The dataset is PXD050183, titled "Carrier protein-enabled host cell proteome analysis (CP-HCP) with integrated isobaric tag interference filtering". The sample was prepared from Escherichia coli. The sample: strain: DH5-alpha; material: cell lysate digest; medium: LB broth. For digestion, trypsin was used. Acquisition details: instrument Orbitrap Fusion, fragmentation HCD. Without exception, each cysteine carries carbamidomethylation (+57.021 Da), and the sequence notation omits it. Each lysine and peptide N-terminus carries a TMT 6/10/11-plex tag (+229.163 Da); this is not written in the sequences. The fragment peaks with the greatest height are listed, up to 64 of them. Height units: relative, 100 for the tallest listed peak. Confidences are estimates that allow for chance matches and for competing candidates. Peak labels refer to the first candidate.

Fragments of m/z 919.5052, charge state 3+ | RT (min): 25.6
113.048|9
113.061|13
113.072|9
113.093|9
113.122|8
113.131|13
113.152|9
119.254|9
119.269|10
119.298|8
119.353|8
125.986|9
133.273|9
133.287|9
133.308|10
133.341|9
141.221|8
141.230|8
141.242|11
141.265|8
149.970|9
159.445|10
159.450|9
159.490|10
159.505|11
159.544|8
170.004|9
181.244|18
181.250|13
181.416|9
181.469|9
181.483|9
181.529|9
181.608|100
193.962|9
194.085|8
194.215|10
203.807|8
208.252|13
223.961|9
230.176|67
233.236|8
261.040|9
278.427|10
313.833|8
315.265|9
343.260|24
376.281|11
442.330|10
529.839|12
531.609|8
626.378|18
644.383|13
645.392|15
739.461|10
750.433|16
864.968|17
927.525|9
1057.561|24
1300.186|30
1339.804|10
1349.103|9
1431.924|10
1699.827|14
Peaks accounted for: {"376.281": "y1", "626.378": "y3", "739.461": "y4", "927.525": "y6", "343.260": "b1", "442.330": "b2", "644.383": "b4", "529.839": "b6^2+", "750.433": "b10^2+", "864.968": "b12^2+", "1057.561": "b16-NH3^2+", "315.265": "a1"}
Candidate: IVSDGKPQTDNDTGMISYK - confident, 99%
PTMs: only the fixed ones
Calculated mass: 2755.4671 Da
Precursor mass error: +9.7 ppm
Bonds covered: 10 of 18
Taxon: Escherichia coli
Cleavage: one end was not made by the enzyme